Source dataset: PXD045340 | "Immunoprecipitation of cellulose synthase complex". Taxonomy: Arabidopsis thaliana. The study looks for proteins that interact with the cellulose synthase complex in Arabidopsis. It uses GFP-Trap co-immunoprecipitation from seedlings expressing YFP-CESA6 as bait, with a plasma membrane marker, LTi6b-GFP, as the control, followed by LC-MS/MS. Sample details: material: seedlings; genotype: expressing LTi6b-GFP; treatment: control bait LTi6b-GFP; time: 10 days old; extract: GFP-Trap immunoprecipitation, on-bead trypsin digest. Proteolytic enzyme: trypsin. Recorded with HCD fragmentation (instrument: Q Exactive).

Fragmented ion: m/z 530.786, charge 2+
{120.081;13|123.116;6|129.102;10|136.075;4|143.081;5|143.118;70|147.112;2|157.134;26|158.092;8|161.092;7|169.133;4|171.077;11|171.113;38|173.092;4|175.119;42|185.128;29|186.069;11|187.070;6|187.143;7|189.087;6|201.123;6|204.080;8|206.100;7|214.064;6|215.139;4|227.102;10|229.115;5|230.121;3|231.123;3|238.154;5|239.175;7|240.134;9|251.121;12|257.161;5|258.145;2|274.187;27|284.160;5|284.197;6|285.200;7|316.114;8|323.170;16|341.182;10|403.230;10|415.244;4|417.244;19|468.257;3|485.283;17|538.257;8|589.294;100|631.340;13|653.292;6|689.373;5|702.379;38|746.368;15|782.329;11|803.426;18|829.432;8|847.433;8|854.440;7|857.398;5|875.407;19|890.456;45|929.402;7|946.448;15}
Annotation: 175.119 is y1 +R; 274.187 is y2 +V; 403.230 is y3 +E; 589.294 is y5 +GE; 702.379 is y6 +I; 803.426 is y7 +T; 890.456 is y8 +S; 171.113 is b2 +GL; 258.145 is b3 +S; 158.092 is y1-NH3; 257.161 is y2-NH3; 240.134 is b3-H2O; 341.182 is b4-H2O; 143.118 is a2; 161.092 is internal-ST-CO; 171.077 is internal-ST-H2O; 187.070 is internal-GE; 187.143 is internal-TI-CO; 189.087 is internal-ST; 201.123 is internal-LS; 215.139 is internal-TI; 316.114 is internal-GEE
Sequence: GLSTIGEEVR
Confidence in the match: 0.99
Chemical formula: C44H77N13O17 | Theoretical neutral mass: 1059.5560 Da | Intensity explained: 55% | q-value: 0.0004 | Neutral mass: 1059.557 Da | Order taken from the database: G1-L2, G6-E7